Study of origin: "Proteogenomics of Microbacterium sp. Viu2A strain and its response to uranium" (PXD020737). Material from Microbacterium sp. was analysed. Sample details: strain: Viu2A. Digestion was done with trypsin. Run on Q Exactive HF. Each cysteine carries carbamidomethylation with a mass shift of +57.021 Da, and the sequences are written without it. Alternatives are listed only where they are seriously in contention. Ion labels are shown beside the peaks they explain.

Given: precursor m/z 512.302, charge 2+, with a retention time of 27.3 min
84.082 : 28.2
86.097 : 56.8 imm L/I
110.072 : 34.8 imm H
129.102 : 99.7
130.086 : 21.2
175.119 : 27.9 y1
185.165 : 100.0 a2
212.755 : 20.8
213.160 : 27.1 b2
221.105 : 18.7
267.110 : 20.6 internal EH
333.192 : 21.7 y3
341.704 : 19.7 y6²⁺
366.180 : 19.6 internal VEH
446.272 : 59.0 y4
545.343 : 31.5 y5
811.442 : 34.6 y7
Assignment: LVEHVIASR [99%]
Mods: none
Molecular formula: C45H78N14O13
Explained intensity: 71%
Precursor neutral mass: 1022.589 Da
Stretches of unproven order: L1-V2, A7-S8